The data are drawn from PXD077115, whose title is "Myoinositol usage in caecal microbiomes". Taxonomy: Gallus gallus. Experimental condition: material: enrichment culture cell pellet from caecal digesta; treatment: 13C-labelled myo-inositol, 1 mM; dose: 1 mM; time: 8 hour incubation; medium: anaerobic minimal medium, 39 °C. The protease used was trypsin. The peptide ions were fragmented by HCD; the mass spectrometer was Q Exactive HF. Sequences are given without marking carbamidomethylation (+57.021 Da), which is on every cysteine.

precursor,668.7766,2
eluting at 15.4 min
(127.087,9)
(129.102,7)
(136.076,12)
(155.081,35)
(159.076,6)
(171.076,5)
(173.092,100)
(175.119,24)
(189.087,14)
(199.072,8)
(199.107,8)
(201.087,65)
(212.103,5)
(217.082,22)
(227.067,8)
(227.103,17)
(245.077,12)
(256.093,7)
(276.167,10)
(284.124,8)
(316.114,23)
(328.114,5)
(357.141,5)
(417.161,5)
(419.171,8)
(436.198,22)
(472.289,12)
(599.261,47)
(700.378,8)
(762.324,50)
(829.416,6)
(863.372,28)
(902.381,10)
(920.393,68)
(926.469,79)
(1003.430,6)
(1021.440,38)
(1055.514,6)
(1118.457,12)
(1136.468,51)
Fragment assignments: 175.119 = y1; 276.167 = y2; 436.198 = y3; 599.261 = y4; 762.324 = y5; 863.372 = y6; 920.393 = y7; 1021.440 = y8; 1136.468 = y9; 201.087 = b2; 316.114 = b3; 417.161 = b4; 419.171 = y3-17; 902.381 = y7-18; 1003.430 = y8-18; 1118.457 = y9-18; 173.092 = a2; 159.076 = internal TG; 189.087 = internal DT-28; 199.072 = internal DT-18; 217.082 = internal DT; 227.067 = internal ED-18; 245.077 = internal ED; 136.076 = immonium Y
Likeliest peptide: AEDTGTYYCTR (prob. 99%)
Mods: only the fixed ones; Formula: C55H81N15O22S; Error: -1.1 ppm; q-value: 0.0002; Observed mass: 1335.539 Da; Order not fixed by the main ion series: A1-E2